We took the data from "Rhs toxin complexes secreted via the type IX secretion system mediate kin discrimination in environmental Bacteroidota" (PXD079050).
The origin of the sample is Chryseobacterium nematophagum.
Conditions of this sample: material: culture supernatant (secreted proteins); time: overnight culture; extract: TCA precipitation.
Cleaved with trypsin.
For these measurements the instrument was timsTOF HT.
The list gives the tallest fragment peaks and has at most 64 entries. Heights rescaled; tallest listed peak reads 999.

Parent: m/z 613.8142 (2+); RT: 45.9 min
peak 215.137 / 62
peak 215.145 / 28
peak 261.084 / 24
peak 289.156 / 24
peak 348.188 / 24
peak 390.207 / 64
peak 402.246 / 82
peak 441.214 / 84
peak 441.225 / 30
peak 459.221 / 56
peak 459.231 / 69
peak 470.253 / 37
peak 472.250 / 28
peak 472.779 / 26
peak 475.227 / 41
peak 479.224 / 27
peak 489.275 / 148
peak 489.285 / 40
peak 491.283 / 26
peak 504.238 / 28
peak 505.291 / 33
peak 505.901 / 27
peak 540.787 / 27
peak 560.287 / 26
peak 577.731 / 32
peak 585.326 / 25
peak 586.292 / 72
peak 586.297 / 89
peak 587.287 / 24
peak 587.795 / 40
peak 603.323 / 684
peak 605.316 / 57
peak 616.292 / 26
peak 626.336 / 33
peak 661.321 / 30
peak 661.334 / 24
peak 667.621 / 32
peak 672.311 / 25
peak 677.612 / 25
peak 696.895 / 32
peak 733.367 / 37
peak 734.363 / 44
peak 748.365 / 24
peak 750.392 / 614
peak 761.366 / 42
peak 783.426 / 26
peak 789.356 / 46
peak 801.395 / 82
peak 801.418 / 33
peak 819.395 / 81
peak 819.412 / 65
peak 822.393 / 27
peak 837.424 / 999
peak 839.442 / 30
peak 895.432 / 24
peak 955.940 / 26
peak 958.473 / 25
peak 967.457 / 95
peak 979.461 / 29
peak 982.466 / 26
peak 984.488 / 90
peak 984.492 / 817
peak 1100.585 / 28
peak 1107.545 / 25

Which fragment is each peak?
402.246 y3 +LNR; 489.275 y4 +S; 603.323 y5 +N; 750.392 y6 +F; 837.424 y7 +S; 984.488 y8 +F; 390.207 b3 +ELF; 472.250 y4-NH3; 586.292 y5-NH3; 733.367 y6-NH3; 819.412 y7-H2O; 967.457 y8-NH3; 540.787 y9-NH3^2; 459.221 b4-H2O; 215.137 a2

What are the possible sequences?
ELFSFNSLNR [firm]
Looks chimeric with: FRIEDSFSVK [z=2] - 661.334 b5; 748.365 b6; 895.432 b7; 982.466 b8